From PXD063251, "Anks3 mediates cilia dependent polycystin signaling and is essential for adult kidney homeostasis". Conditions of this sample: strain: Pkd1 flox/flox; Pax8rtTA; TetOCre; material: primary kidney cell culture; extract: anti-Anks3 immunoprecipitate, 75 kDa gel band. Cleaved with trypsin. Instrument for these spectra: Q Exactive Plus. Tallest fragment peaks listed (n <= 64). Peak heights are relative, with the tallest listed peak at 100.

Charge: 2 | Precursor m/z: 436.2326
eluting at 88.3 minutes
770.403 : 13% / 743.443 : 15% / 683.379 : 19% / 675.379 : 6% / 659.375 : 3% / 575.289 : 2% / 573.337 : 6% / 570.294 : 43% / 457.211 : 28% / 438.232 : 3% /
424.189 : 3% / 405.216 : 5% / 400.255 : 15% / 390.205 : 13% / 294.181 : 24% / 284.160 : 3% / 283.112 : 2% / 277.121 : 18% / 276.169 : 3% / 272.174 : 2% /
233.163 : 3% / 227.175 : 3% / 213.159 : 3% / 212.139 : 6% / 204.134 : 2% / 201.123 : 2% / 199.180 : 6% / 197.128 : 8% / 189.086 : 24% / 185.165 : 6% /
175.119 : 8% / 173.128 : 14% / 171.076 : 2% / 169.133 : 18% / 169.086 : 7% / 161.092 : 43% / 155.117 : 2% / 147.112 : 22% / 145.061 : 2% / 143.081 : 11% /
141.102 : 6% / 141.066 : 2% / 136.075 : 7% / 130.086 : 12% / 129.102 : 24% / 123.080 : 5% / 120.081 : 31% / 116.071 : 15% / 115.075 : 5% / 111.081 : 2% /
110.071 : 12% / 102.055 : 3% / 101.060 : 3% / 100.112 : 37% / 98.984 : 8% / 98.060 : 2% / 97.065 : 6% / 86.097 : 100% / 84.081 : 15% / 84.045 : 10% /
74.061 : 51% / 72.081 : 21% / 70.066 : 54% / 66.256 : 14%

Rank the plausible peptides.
{"TSILM[Dioxidation]FK": "probable, 90%"}

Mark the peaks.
[(147.112, "y1"), (294.181, "y2"), (457.211, "y3"), (570.294, "y4"), (683.379, "y5"), (770.403, "y6"), (189.086, "b2"), (129.102, "y1-H2O"), (130.086, "y1-NH3"), (276.169, "y2-H2O"), (171.076, "b2-H2O"), (284.160, "b3-H2O"), (74.061, "a1"), (161.092, "a2"), (173.128, "internal SI-CO"), (199.180, "internal IL-CO"), (201.123, "internal SI"), (227.175, "internal IL"), (277.121, "internal LM[Dioxidation]"), (390.205, "internal ILM[Dioxidation]"), (424.189, "internal LM[Dioxidation]F"), (84.081, "Imm-K-NH3"), (86.097, "Imm-L/I"), (120.081, "Imm-F")]